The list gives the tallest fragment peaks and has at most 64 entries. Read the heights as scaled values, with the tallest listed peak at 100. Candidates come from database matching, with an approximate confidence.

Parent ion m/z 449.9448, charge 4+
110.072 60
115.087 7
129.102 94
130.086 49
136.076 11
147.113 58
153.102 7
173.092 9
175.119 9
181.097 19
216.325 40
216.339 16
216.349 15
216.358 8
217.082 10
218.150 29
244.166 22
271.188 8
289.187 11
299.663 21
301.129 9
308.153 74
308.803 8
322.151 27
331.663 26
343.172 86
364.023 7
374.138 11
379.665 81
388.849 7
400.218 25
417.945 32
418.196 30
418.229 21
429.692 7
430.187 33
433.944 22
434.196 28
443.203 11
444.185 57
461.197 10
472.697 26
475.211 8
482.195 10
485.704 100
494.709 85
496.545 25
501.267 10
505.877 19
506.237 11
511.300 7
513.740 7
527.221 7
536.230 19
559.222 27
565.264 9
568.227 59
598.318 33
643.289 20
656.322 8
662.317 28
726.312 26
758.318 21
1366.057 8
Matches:
1. ARDYHDETM(ox)PM(ox)EAAK - near certain, 99%
Mods: oxidation on M9 and oxidation on M11
Calculated mass: 1795.7505 Da
Precursor mass error: -0.2 ppm
Bonds covered: 12 of 14
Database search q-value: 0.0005
Order not shown by the fragments: A1-D3
Fragment assignments:
110.072 60 Imm-H
115.087 7 n/a
129.102 94 y1-H2O
130.086 49 y1-NH3
136.076 11 Imm-Y
147.113 58 y1
153.102 7 n/a
173.092 9 n/a
175.119 9 n/a
181.097 19 n/a
216.325 40 n/a
216.339 16 n/a
216.349 15 n/a
216.358 8 n/a
217.082 10 n/a
218.150 29 y2
244.166 22 n/a
271.188 8 n/a
289.187 11 y3
299.663 21 y6-CH4SO 2+
301.129 9 YH internal
308.153 74 n/a
308.803 8 n/a
322.151 27 b5 2+
331.663 26 y6 2+
343.172 86 b3
364.023 7 n/a
374.138 11 PM(ox)E internal
379.665 81 b6 2+
388.849 7 n/a
400.218 25 y4-H2O
417.945 32 n/a
418.196 30 n/a
418.229 21 y4
429.692 7 n/a
430.187 33 n/a
433.944 22 prec-CH4SO 4+
434.196 28 prec-CH4SO 4+ isotope
443.203 11 n/a
444.185 57 b7 2+
461.197 10 n/a
472.697 26 n/a
475.211 8 n/a
482.195 10 n/a
485.704 100 b8-H2O 2+
494.709 85 b8 2+
496.545 25 n/a
501.267 10 y5-CH4SO
505.877 19 n/a
506.237 11 b4
511.300 7 n/a
513.740 7 n/a
527.221 7 n/a
536.230 19 n/a
559.222 27 b9-H2O 2+
565.264 9 y5
568.227 59 b9 2+
598.318 33 y6-CH4SO
643.289 20 b5
656.322 8 n/a
662.317 28 y6
726.312 26 n/a
758.318 21 b6
1366.057 8 n/a

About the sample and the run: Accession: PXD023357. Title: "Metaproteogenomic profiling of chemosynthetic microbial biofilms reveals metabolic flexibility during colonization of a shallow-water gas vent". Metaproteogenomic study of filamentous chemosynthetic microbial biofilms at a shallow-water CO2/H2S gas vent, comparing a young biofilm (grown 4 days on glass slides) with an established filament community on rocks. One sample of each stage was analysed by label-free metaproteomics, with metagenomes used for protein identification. Sample details: organism: microbial mat metagenome (Epsilon- and Gammaproteobacteria); material: filamentous microbial biofilm; setting: shallow-water marine gas vent, about 3 m depth; extract: total protein, Laemmli buffer and urea, in-gel trypsin digest; method: label-free nanoLC-MS/MS, C18, Q Exactive HF, data-dependent acquisition. Proteins were digested with trypsin.